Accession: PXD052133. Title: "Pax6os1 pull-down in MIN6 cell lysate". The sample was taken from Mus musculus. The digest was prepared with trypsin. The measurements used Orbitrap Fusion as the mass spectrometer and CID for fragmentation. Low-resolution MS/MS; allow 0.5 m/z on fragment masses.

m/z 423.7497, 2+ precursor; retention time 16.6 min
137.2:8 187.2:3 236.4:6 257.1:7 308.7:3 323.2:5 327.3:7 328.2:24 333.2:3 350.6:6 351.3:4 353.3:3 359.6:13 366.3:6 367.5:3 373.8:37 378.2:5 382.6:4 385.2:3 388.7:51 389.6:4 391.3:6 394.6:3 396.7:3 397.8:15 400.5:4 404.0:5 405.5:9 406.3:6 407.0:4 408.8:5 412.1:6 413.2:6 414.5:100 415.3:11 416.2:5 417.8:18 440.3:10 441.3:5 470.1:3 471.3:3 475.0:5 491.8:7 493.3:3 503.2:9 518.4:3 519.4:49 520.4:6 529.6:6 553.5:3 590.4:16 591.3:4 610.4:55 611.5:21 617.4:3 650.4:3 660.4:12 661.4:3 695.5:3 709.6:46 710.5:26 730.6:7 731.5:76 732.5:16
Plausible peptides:
1) GAQAPVK[+8.0142]AP - 0.99
PTMs: a heavy SILAC label on K7
Calculated monoisotopic mass: 845.4851 Da
Precursor mass error: -0.2 ppm
Matched intensity: 41%
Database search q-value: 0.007
Precursor neutral mass: 845.485 Da
Interpreted peaks: 187.2 y2 | 257.1 b3 | 323.2 y3 | 328.2 b4 | 359.6 y7++ | 414.5 precursor-H2O++ | 519.4 y5 | 520.4 y5 isotope | 590.4 y6 | 591.3 y6 isotope | 660.4 b7 | 661.4 b7 isotope | 731.5 b8 | 732.5 b8 isotope